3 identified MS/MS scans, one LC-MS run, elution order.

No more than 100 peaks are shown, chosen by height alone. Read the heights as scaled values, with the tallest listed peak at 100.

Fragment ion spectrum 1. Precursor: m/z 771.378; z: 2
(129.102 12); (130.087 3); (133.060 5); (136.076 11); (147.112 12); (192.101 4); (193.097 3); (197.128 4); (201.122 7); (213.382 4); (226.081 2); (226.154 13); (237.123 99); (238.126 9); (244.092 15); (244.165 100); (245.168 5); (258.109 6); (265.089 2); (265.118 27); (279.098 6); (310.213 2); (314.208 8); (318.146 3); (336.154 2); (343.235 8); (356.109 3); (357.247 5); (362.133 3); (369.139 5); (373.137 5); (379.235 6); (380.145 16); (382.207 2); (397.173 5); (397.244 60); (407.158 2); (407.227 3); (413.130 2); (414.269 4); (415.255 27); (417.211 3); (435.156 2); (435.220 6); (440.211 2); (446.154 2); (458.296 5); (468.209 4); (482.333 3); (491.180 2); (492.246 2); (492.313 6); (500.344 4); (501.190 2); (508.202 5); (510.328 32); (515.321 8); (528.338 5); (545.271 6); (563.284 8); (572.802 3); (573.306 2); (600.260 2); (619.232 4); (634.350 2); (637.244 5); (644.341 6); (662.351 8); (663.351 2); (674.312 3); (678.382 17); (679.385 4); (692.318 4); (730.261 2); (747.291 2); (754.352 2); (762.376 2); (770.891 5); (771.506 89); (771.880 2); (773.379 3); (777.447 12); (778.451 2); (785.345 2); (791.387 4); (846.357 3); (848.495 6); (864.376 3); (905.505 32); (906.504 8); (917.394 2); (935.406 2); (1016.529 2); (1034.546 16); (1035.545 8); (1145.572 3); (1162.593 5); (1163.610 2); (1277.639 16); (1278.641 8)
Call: TYDQEGAVYTAVPK
Posterior probability: 99%
Modified residues: none
Identified fragments: 129.102 = y(1)-H2O | 130.087 = y(1)-NH3 | 136.076 = Imm-Y | 147.112 = y(1) | 197.128 = int VP | 226.154 = y(2)-H2O | 237.123 = a(2) | 238.126 = a(2) M+1 | 244.092 = int DQ | 244.165 = y(2) | 245.168 = y(2) M+1 | 258.109 = int QE | 265.118 = b(2) | 279.098 = int YD | 318.146 = int YTA-H2O | 336.154 = int YTA | 343.235 = y(3) | 362.133 = b(3)-H2O | 373.137 = int DQE | 380.145 = b(3) | 397.244 = y(4)-NH3 | 407.158 = int YDQ | 414.269 = y(4) | 435.220 = int AVYT | 491.180 = b(4)-NH3 | 508.202 = b(4) | 515.321 = y(5) | 572.802 = y(11)-H2O++ | 573.306 = y(11)-H2O++ M+1 | 619.232 = b(5)-H2O | 637.244 = b(5) | 678.382 = y(6) | 679.385 = y(6) M+1 | 747.291 = b(7)-H2O | 762.376 = precursor-H2O++ | 777.447 = y(7) | 778.451 = y(7) M+1 | 846.357 = b(8)-H2O | 848.495 = y(8) | 864.376 = b(8) | 905.505 = y(9) | 906.504 = y(9) M+1 | 1016.529 = y(10)-H2O | 1034.546 = y(10) | 1035.545 = y(10) M+1 | 1145.572 = y(11)-NH3 | 1162.593 = y(11) | 1277.639 = y(12) | 1278.641 = y(12) M+1

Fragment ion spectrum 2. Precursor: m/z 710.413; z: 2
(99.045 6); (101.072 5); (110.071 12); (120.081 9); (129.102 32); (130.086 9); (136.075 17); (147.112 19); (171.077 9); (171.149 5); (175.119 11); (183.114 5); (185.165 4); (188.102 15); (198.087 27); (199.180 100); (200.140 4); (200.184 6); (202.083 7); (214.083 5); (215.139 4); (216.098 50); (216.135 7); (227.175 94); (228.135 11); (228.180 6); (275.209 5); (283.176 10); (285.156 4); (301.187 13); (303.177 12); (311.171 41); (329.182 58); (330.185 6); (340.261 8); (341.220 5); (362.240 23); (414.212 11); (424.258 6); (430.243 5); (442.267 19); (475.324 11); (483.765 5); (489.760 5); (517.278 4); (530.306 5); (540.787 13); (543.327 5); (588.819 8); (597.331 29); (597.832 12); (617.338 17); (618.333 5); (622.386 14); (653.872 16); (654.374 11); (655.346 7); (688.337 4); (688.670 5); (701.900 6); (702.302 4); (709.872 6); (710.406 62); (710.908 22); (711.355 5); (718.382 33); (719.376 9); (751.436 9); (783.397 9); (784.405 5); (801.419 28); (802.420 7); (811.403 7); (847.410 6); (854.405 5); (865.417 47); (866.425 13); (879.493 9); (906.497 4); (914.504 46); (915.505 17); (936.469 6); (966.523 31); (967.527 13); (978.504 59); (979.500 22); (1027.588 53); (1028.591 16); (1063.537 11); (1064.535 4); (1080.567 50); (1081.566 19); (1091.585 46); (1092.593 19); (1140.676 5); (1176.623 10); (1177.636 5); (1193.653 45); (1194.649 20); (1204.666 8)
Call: ILLNSQEFISKK
Posterior probability: 99%
Modified residues: none
Identified fragments: 101.072 = Imm-Q | 120.081 = Imm-F | 129.102 = y(1)-H2O | 130.086 = y(1)-NH3 | 147.112 = y(1) | 199.180 = a(2) | 200.184 = a(2) M+1 | 227.175 = b(2) | 228.180 = b(2) M+1 | 275.209 = y(2) | 340.261 = b(3) | 341.220 = int LLN | 362.240 = y(3) | 475.324 = y(4) | 483.765 = y(8)++ | 540.787 = y(9)++ | 588.819 = y(10)-NH3++ | 597.331 = y(10)++ | 597.832 = y(10)++ M+1 | 622.386 = y(5) | 653.872 = y(11)++ | 654.374 = y(11)++ M+1 | 701.900 = precursor-NH3++ | 751.436 = y(6) | 879.493 = y(7) | 966.523 = y(8) | 967.527 = y(8) M+1 | 1063.537 = y(9)-NH3 | 1064.535 = y(9)-NH3 M+1 | 1080.567 = y(9) | 1081.566 = y(9) M+1 | 1176.623 = y(10)-NH3 | 1177.636 = y(10)-NH3 M+1 | 1193.653 = y(10) | 1194.649 = y(10) M+1

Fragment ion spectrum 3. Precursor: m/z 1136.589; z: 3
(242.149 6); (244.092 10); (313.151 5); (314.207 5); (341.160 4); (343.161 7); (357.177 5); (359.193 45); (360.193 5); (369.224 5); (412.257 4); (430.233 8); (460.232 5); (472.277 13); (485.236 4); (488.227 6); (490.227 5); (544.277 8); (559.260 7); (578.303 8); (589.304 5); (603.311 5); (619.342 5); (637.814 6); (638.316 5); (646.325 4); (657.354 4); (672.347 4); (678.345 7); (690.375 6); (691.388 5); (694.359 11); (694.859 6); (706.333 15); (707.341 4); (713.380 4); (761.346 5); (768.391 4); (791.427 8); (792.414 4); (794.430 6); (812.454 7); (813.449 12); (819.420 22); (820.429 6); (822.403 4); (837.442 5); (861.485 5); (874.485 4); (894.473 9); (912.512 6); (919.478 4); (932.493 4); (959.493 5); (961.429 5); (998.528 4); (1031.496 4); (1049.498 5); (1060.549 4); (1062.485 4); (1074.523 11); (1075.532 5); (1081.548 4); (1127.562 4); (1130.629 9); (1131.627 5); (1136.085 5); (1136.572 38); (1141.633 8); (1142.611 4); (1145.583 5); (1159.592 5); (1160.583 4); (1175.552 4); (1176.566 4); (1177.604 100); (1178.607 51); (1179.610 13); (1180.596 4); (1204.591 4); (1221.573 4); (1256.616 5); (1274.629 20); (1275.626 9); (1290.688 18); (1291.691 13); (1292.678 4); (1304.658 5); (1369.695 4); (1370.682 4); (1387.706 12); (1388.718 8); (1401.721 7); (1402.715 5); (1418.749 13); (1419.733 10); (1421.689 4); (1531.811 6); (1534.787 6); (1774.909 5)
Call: VITPNTSVFDAELFVDQLQIPWGFAFLPDK
Posterior probability: 99%
Modified residues: none
Identified fragments: 242.149 = int QL | 244.092 = int DQ | 313.151 = int TPN | 314.207 = b(3) | 341.160 = int PWG | 343.161 = int VDQ | 357.177 = int DQL | 359.193 = y(3) | 472.277 = y(4) | 485.236 = int DQLQ | 488.227 = int PWGF | 490.227 = int FVDQ | 589.304 = y(10)++ | 619.342 = y(5) | 690.375 = y(6) | 706.333 = int PWGFAF | 707.341 = int PWGFAF M+1 | 713.380 = b(7) | 794.430 = b(8)-H2O | 812.454 = b(8) | 837.442 = y(7) | 894.473 = y(8) | 1127.562 = b(11)-H2O | 1145.583 = b(11) | 1159.592 = y(10)-H2O | 1177.604 = y(10) | 1178.607 = y(10) M+1 | 1179.610 = y(10) M+2 | 1256.616 = b(12)-H2O | 1274.629 = b(12) | 1275.626 = b(12) M+1 | 1290.688 = y(11) | 1291.691 = y(11) M+1 | 1369.695 = b(13)-H2O | 1370.682 = b(13)-NH3 | 1387.706 = b(13) | 1388.718 = b(13) M+1 | 1401.721 = y(12)-NH3 | 1402.715 = y(12)-NH3 M+1 | 1418.749 = y(12) | 1531.811 = y(13) | 1534.787 = b(14) | 1774.909 = y(15)

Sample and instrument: Sample from Maribacter sp. MAR_2009_72. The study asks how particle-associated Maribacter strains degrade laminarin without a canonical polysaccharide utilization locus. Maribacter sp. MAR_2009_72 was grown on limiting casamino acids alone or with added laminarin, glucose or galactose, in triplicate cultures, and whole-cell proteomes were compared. Experimental condition: strain: MAR_2009_72 (DSM 29384); material: cells; medium: HaHa_100V with 0.3 g/L casamino acids; treatment: galactose; dose: 2 g/L; time: harvest at OD600 0.25. Proteins were subjected to digestion with trypsin. MS2 spectra: HCD, acquired on Q Exactive HF.